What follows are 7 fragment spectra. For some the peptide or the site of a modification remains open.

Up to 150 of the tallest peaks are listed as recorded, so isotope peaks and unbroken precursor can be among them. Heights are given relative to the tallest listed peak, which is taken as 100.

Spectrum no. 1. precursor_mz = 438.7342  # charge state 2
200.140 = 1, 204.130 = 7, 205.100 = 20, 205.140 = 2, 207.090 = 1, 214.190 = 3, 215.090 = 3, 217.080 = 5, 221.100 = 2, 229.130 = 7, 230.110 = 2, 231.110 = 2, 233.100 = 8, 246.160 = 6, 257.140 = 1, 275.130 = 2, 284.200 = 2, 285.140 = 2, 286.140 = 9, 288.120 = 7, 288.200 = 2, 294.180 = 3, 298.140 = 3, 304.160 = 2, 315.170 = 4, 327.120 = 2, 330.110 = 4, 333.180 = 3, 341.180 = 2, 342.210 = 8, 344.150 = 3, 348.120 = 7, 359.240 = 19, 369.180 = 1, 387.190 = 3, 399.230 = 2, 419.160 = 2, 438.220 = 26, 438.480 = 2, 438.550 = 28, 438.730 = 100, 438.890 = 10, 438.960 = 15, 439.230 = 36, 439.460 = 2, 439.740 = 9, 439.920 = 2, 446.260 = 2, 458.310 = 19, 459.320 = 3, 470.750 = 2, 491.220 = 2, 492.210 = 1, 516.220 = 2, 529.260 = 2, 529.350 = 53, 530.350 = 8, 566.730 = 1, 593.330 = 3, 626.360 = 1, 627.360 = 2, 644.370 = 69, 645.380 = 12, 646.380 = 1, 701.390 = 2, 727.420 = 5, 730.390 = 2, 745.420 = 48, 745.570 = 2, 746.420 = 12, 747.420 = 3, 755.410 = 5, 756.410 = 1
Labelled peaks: nothing assigned
Assignment: unidentified
Neutral mass: 875.454 Da

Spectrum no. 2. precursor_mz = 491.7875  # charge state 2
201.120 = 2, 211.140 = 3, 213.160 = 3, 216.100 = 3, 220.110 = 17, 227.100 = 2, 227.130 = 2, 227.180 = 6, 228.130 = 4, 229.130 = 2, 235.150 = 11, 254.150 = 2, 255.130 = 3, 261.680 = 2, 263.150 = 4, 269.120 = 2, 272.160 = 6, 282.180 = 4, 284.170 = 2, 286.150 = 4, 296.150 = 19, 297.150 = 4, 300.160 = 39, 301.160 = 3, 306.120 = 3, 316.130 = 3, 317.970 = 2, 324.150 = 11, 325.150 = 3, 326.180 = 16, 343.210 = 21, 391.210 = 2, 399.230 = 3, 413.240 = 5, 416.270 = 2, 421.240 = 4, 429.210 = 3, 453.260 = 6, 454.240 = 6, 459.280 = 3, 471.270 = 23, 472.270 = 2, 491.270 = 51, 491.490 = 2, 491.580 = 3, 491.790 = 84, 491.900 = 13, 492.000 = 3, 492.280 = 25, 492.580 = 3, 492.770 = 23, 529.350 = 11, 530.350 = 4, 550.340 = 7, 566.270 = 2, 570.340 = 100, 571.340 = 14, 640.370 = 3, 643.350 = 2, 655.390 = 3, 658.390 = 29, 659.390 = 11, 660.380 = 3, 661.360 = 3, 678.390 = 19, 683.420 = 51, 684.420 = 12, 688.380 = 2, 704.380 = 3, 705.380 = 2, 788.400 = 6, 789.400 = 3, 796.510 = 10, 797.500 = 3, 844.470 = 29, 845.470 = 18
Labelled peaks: nothing assigned
Assignment: no reliable match
Neutral mass: 981.560 Da

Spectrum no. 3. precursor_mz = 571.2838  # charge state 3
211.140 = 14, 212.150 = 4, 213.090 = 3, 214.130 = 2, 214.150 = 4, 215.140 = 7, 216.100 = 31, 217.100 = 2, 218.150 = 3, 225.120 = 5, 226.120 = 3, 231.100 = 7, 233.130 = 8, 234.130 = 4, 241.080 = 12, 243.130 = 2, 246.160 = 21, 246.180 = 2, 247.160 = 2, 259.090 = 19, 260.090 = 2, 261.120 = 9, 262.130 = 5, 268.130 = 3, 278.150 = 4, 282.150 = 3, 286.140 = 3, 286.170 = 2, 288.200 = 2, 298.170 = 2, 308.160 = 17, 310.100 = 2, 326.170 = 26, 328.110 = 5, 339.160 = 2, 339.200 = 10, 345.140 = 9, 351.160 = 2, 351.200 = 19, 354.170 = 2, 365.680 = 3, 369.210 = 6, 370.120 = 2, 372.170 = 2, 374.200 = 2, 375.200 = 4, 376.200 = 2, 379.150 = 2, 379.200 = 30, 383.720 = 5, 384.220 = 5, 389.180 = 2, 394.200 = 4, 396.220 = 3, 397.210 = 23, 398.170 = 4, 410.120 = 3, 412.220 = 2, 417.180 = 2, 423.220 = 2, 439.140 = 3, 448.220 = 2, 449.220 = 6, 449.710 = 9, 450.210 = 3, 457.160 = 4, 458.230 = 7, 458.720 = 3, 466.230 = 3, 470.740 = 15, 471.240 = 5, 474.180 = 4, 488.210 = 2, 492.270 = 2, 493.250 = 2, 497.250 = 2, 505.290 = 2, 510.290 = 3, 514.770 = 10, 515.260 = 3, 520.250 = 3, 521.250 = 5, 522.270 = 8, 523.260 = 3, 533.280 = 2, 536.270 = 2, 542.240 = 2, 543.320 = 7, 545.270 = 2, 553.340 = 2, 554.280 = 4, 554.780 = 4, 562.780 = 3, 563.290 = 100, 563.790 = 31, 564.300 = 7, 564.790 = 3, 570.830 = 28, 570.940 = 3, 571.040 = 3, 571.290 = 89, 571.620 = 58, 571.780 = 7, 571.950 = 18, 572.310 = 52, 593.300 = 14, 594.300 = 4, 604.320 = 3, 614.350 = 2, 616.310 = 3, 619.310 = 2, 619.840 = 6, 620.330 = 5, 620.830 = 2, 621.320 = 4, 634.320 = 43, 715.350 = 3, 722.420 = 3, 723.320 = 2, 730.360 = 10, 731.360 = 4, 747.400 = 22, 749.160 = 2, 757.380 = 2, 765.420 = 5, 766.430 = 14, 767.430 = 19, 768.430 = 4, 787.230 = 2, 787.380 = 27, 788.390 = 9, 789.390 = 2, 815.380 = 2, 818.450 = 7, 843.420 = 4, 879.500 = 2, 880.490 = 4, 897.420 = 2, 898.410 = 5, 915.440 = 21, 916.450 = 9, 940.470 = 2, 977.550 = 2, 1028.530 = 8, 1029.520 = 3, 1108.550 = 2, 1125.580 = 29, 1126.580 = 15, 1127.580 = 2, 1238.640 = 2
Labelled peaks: nothing assigned
Assignment: no reliable match
Neutral mass: 1710.830 Da

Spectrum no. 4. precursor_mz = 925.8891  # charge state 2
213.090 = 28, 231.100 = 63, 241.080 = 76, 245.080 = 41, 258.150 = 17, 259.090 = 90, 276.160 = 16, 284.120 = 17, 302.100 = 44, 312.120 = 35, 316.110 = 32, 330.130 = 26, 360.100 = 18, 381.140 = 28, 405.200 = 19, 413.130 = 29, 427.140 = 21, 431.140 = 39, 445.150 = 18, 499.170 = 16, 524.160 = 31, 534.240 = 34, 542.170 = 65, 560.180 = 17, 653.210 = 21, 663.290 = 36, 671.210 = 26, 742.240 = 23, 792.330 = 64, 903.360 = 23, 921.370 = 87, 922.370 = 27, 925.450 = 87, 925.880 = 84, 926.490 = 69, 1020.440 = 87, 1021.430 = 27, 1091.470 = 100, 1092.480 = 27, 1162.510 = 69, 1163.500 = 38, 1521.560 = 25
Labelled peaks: {"259.090": "b2", "921.370": "y7", "241.080": "b2-H2O", "792.330": "y6", "231.100": "a2", "302.100": "GDE internal", "431.140": "GDEE internal", "663.290": "y5", "534.240": "y4", "922.370": "y7 13C", "903.360": "y7-H2O", "405.200": "y3", "258.150": "y2-H2O", "276.160": "y2"}
Assignment: EEEKNKGDEEEEEEK, highly likely
Calculated mass: 1849.7701 Da
Cleavages seen: 7 of 14
Neutral mass: 1849.764 Da
Order not fixed by the main ion series: E3-D8, E14-K15

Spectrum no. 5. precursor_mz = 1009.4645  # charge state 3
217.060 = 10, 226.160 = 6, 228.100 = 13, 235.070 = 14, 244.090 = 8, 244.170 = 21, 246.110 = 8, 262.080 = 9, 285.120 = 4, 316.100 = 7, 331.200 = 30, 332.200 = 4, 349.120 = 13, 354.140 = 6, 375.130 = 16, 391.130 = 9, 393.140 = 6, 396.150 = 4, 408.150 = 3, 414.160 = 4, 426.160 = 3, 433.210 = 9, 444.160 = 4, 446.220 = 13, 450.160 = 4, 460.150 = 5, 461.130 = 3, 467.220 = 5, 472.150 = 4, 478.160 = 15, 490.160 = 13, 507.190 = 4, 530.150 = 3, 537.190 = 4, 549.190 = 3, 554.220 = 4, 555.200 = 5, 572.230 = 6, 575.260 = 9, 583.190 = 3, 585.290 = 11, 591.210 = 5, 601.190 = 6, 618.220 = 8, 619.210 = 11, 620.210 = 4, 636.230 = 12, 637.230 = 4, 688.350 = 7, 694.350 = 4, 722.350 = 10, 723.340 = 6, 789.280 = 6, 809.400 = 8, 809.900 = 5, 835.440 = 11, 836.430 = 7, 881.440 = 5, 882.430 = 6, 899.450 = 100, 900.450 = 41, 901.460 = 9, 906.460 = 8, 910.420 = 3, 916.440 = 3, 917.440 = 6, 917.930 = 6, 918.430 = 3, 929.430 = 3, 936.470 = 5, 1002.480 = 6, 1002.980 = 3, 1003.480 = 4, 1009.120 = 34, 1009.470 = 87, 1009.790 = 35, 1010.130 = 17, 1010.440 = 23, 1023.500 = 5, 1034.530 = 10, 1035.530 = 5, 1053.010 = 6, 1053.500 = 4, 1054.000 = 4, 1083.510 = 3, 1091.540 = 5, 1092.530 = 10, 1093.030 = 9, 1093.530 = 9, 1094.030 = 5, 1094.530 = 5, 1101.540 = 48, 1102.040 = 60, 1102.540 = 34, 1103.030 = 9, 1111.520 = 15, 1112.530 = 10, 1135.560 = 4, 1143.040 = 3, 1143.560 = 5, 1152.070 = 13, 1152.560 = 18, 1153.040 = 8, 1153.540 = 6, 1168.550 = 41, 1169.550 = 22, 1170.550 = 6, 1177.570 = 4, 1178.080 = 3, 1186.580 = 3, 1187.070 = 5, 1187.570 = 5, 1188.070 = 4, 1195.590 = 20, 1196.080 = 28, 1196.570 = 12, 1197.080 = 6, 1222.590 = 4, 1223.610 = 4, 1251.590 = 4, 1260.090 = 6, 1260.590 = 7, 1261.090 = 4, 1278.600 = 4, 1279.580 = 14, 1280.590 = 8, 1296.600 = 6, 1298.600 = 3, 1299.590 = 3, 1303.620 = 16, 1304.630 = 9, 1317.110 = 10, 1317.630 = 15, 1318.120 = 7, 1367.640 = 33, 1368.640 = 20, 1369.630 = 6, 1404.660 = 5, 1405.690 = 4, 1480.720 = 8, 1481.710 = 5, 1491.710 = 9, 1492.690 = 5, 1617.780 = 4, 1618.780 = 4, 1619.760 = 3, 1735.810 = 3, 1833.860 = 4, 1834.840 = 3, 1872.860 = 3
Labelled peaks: nothing assigned
Assignment: no confident match
Neutral mass: 3025.372 Da

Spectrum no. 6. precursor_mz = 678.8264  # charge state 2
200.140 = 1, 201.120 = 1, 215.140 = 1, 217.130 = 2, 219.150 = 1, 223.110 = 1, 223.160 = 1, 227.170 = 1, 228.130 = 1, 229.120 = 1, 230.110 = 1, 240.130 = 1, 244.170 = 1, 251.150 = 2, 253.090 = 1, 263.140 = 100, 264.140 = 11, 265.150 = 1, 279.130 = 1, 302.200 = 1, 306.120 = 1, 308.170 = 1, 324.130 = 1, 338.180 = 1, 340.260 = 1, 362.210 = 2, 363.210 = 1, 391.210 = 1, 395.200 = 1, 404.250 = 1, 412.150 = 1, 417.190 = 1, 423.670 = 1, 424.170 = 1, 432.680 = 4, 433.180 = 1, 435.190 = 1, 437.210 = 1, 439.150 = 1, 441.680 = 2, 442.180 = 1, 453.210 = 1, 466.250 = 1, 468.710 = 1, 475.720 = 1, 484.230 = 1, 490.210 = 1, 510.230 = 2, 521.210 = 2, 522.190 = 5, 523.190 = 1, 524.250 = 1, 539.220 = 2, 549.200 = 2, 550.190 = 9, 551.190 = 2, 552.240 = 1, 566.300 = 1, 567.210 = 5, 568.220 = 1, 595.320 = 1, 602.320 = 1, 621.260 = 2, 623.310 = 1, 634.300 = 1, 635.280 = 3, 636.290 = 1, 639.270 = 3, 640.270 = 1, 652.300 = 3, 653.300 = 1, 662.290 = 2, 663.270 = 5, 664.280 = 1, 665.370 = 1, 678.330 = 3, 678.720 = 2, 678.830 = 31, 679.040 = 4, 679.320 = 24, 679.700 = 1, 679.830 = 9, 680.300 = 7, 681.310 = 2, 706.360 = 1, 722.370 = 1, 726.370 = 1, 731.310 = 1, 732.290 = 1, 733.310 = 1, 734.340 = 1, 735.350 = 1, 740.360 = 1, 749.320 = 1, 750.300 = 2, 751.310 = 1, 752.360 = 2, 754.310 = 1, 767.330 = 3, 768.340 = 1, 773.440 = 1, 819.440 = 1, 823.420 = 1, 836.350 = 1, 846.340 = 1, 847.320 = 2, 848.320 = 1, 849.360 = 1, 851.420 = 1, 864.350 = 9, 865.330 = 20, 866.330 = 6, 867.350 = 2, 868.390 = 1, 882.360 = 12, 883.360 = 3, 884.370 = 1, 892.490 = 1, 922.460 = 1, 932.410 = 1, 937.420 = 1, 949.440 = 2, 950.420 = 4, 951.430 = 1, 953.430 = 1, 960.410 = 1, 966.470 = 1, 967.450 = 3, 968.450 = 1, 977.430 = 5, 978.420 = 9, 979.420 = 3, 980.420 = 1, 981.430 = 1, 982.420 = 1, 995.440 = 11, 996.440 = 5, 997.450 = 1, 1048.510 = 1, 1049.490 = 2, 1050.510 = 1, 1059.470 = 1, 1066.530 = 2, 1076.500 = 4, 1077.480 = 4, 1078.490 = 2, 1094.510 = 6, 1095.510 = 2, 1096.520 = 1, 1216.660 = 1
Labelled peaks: nothing assigned
Assignment: none found
Neutral mass: 1355.638 Da

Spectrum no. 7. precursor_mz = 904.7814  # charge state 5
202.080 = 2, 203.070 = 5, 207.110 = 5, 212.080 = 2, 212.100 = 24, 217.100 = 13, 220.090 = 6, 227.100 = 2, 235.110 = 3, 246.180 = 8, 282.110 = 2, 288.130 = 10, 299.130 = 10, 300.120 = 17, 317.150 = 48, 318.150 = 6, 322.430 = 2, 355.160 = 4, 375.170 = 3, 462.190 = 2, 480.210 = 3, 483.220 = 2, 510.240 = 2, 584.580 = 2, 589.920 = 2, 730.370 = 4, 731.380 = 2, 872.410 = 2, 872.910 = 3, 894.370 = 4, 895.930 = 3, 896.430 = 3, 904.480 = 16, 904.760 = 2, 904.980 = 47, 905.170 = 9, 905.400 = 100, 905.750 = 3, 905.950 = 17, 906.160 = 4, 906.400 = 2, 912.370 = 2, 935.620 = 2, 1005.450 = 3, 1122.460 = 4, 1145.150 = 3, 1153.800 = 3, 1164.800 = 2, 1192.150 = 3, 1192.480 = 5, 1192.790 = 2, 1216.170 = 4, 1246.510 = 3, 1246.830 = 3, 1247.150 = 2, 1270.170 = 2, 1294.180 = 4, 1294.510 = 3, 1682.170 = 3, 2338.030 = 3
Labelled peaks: nothing assigned
Assignment: no peptide assigned
Neutral mass: 4518.871 Da

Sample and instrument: Sample species: Rattus norvegicus. Digestion of the proteins employed trypsin. Source instrument: Q Exactive HF-X.